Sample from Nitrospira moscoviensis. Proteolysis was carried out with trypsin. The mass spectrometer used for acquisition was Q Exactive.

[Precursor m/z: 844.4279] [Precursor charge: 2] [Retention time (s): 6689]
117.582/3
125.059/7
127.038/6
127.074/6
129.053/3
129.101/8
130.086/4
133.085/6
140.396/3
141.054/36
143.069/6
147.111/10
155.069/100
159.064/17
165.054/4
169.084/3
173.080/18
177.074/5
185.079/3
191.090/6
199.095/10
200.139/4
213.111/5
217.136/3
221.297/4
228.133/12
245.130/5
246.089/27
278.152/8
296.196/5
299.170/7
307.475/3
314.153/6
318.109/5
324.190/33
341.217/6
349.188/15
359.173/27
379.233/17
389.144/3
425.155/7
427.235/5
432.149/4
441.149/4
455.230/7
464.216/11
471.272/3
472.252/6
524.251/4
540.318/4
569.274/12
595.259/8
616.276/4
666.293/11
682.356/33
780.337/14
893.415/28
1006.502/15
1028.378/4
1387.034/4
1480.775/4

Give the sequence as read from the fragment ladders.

The precursor ion at m/z 844.4279 carries charge 2+, so its neutral mass is 1686.841 Da.

y ladder from the C-terminus, baseline water + proton = 19.018:
y1 147.111: +128.093 = K
y2 278.152: +131.041 = M
y3 349.188: +71.036 = A
y4 464.216: +115.028 = D
y5 595.259: +131.043 = M
y6 666.293: +71.034 = A
y7 780.337: +114.044 = N
y8 893.415: +113.078 = L/I
y9 1006.502: +113.087 = L/I
From: last y ion; to: whole peptide (MH+); difference: 681.35 = a gap of unknown composition

Start at 1.007 (a proton) and follow the b series from the N-terminus:
b? 324.190: +323.183 = a gap of unknown composition
b? 455.230: +131.040 = M
b? 569.274: +114.044 = N
b? 682.356: +113.082 = L/I

Putting the steps together: {323.183}MNLLLNAMDAMK. This is not a full sequence. I and L are not distinguished.

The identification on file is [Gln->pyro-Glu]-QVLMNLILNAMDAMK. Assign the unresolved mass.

[Gln->pyro-Glu]-QVL weighs 323.185, for the gap of 323.183.
Total: 1686.851 Da calculated, 1686.841 Da from the precursor.

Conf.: 99%
Fragment annotation:
129.101  y1-H2O+
130.086  y1-NH3+
147.111  y1+
278.152  y2+
296.196  a3+
299.170  int. LNA
318.109  int. AMD
324.190  b3+
341.217  int. NLI
349.188  y3+
359.173  int. LMN
389.144  int. AMDA
427.235  a4+
432.149  int. NAMD
455.230  b4+
464.216  y4+
569.274  b5+
595.259  y5+
666.293  y6+
682.356  b6+
780.337  y7+
893.415  y8+
1006.502  y9+